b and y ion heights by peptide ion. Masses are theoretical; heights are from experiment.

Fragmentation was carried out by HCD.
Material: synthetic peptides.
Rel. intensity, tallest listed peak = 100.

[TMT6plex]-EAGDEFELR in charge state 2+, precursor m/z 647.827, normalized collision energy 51
175.119 / 93 y1; 288.203 / 50 y2; 359.213 / 43 b1; 417.246 / 3 y3; 430.250 / 15 b2; 487.271 / 15 b3; 564.314 / 6 y4; 602.298 / 100 b4; 693.357 / 6 y5; 731.341 / 25 b5
878.409 / 1 b6; 936.442 / 1 y8

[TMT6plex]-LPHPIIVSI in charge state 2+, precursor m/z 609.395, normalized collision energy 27
219.134 / 5 y2; 318.202 / 2 y3; 337.713 / 5 b4 2+; 343.254 / 2 b1; 394.255 / 56 b5 2+; 431.286 / 2 y4; 450.797 / 100 b6 2+; 500.331 / 72 b7 2+; 543.847 / 21 b8 2+; 577.366 / 24 b3
641.423 / 6 y6; 787.503 / 7 b5; 900.587 / 3 b6; 999.655 / 1 b7

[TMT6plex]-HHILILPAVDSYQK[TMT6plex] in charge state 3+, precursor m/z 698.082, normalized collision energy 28
252.648 / 7 b2 2+; 309.190 / 25 b3 2+; 365.732 / 76 b4 2+; 367.229 / 7 b1; 376.276 / 49 y1; 377.718 / 5 y4 2+; 422.274 / 100 b5 2+; 478.816 / 42 b6 2+; 504.334 / 29 y2; 527.342 / 14 b7 2+
562.861 / 29 b8 2+; 568.811 / 46 y8 2+; 612.395 / 7 b9 2+; 617.372 / 14 b3; 667.398 / 24 y3; 669.908 / 17 b10 2+; 730.456 / 15 b4; 754.430 / 27 y4; 843.540 / 19 b5; 869.457 / 47 y5
956.624 / 51 b6; 968.525 / 12 y6; 1039.562 / 8 y7; 1136.615 / 59 y8

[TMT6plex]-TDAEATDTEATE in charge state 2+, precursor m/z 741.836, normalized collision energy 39
148.060 / 2 y1; 249.108 / 6 y2; 331.218 / 12 b1; 446.245 / 50 b2; 517.282 / 35 b3; 646.325 / 100 b4; 717.362 / 48 b5; 818.409 / 8 b6; 933.436 / 39 b7; 1034.484 / 7 b8

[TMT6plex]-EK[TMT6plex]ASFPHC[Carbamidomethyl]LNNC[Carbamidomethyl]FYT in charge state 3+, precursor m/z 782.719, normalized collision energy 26
120.066 / 10 y1; 283.129 / 55 y2; 430.197 / 15 y3; 511.308 / 55 b5 2+; 628.364 / 85 b7 2+; 708.379 / 35 b8 2+; 764.921 / 65 b9 2+; 821.942 / 60 b10 2+; 878.964 / 70 b11 2+; 958.979 / 65 b12 2+
1032.513 / 100 b13 2+

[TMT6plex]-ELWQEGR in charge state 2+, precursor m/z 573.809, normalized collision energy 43
175.119 / 50 y1; 232.140 / 85 y2; 359.213 / 98 b1; 361.183 / 11 y3; 472.297 / 100 b2; 489.242 / 8 y4; 658.376 / 40 b3; 675.321 / 15 y5; 786.435 / 25 b4; 788.405 / 33 y6
915.477 / 8 b5